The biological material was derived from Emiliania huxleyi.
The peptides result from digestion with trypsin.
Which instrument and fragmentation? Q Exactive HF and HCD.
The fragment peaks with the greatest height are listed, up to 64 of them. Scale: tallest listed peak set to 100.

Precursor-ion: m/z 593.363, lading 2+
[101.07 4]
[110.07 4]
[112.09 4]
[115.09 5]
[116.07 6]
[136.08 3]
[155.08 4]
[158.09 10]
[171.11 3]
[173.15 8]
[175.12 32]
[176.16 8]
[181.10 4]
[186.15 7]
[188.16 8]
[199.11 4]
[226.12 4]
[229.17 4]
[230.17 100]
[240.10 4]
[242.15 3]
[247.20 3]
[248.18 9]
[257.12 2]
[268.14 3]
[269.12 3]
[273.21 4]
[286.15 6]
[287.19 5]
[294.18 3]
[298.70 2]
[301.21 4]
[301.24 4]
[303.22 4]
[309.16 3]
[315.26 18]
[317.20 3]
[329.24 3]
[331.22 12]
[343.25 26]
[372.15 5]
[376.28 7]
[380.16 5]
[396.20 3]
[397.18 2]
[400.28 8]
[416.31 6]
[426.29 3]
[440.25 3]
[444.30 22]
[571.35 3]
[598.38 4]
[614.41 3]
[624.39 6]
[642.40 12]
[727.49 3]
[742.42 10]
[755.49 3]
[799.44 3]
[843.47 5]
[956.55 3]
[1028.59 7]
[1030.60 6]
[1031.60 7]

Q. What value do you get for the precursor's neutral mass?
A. Mass (neutral) 1184.711 Da, computed as (m/z − 1.00728) × 2.

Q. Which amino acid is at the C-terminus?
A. Arginine [R].

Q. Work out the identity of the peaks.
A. y1 175.12, y6 742.42, y7 843.47, b1 343.25, b2 444.30, b4 642.40, b5 755.49, y1-17 158.09, y2-17 286.15, b2-18 426.29, b4-18 624.39, a1 315.26, a2 416.31, a4 614.41, a5 727.49, int(PTLQ) 440.25, imm(Q) 101.07, imm(R-17) 112.09, whole tag 230.17

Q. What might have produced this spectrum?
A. {"(tmt)-LTPTLQQR": "firm"}

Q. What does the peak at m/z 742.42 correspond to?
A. The signal at m/z 742.42 is annotated y6: the last 6 residues (PTLQQR), charge 1+.

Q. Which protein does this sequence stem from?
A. Carboxypeptidase (EMIHUDRAFT_456517, R1FBK7), residues 456 to 463; number of other genes with the same peptide: 1.